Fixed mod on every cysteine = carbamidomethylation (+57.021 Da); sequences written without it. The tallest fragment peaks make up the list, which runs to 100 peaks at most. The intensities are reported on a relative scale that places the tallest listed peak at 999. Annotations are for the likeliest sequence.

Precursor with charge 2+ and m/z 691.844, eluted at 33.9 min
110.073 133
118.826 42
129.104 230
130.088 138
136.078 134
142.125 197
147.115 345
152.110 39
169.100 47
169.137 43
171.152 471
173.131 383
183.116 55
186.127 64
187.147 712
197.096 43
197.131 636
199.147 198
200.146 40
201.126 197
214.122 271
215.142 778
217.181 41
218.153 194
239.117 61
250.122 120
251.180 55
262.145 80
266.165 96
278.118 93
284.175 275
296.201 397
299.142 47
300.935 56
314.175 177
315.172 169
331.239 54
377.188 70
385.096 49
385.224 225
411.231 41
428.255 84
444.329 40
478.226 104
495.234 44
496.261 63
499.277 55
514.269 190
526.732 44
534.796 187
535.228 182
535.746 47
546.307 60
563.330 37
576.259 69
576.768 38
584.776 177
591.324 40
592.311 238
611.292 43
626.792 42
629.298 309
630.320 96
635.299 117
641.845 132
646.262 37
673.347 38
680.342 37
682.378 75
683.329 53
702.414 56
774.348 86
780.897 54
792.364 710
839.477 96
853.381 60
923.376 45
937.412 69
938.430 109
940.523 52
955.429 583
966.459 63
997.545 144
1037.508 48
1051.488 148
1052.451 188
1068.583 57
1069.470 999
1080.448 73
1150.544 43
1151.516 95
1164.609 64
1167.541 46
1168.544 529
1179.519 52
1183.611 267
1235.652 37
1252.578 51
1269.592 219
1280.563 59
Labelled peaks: 147.115 -> y1 +K | 284.175 -> y2 +H | 385.224 -> y3 +T | 514.269 -> y4 +E | 629.298 -> y5 +D | 792.364 -> y6 +Y | 955.429 -> y7 +Y | 1069.470 -> y8 +N | 1168.544 -> y9 +V | 584.776 -> y9++ | 1269.592 -> y10 +T | 635.299 -> y10++ | 215.142 -> b2 +IT | 428.255 -> b4 +VN | 591.324 -> b5 +Y | 129.104 -> y1-H2O | 130.088 -> y1-NH3 | 266.165 -> y2-H2O | 496.261 -> y4-H2O | 611.292 -> y5-H2O | 774.348 -> y6-H2O | 937.412 -> y7-H2O | 1052.451 -> y8-NH3 | 526.732 -> y8-NH3++ | 1151.516 -> y9-NH3 | 576.259 -> y9-NH3++ | 626.792 -> y10-NH3++ | 197.131 -> b2-H2O | 296.201 -> b3-H2O | 411.231 -> b4-NH3 | 187.147 -> a2 | 563.330 -> a5 | 683.329 -> parent-NH3++ | 173.131 -> internal TV-CO | 183.116 -> internal TV-H2O | 186.127 -> internal VN-CO | 201.126 -> internal TV | 214.122 -> internal VN | 239.117 -> internal TH | 250.122 -> internal NY-CO | 278.118 -> internal NY | 315.172 -> internal TVN | 377.188 -> internal VNY | 110.073 -> H immonium | 136.078 -> Y immonium
Assignment: ITVNYYDETHK [99%]
Modified residues: none
Theoretical neutral mass: 1381.6514 Da
Matched intensity: 68%
Measured neutral mass: 1381.673 Da
Order taken from the database: none
Probably co-isolated: VVDAGTHEELLAK [z=2] - 199.147 -> b2 | 218.153 -> y2 | 314.175 -> b3 | 331.239 -> y3 | 680.342 -> b7 | 702.414 -> y6 | 839.477 -> y7 | 938.430 -> b9 | 940.523 -> y8 | 997.545 -> y9 | 1068.583 -> y10 | 1164.609 -> b11 | 1183.611 -> y11 | 1235.652 -> b12

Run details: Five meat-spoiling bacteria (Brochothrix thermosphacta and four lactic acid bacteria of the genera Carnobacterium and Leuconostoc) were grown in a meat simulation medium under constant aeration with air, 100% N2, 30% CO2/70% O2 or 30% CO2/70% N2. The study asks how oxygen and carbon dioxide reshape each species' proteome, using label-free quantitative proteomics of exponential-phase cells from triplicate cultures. Sample conditions: material: bacterial cells; medium: meat simulation medium; time: exponential growth phase. Protease for the digest: trypsin. Acquisition details: instrument Q Exactive HF-X, fragmentation HCD.